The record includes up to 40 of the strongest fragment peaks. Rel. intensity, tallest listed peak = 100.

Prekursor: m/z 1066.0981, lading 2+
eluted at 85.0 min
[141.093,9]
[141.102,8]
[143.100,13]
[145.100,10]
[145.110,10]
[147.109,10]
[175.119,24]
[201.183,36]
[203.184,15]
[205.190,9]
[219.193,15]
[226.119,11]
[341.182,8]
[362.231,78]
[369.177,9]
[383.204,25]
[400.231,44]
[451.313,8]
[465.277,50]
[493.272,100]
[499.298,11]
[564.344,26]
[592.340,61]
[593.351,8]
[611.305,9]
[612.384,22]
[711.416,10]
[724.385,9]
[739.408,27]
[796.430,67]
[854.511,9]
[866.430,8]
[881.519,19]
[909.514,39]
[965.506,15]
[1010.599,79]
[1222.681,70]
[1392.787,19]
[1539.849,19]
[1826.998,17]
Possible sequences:
- (+304.21)-GMVFGIPDGVLELVPQR, confident
Formula: C90[13C]7H159N24[15N]O26S
Calculated monoisotopic mass: 2130.1814 Da
Share of listed intensity explained: 81%
Cleavages seen: 12 of 16
Source protein: Basement membrane-specific heparan sulfate proteoglycan core protein (HSPG2, P98160)
Species: Homo sapiens
Order not fixed by the main ion series: P7-D8, G9-V10, L11-E12, P15-Q16
Explained peaks:
175.119 → y1
400.231 → y3
499.298 → y4
612.384 → y5
854.511 → y7
1010.599 → y9
1222.681 → y11
1392.787 → y13
1539.849 → y14
362.231 → b1
493.272 → b2
592.340 → b3
739.408 → b4
796.430 → b5
909.514 → b6
383.204 → y3-NH3
724.385 → y6-NH3
465.277 → a2
564.344 → a3
711.416 → a4
881.519 → a6
226.119 → internal PQ
369.177 → internal PDGV
611.305 → internal PDGVLE

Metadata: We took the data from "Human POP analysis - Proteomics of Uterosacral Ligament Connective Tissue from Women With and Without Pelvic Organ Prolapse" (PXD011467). Organism: Homo sapiens. Conditions of this sample: material: uterosacral ligament connective tissue. Digested with trypsin. The instrument was Q Exactive.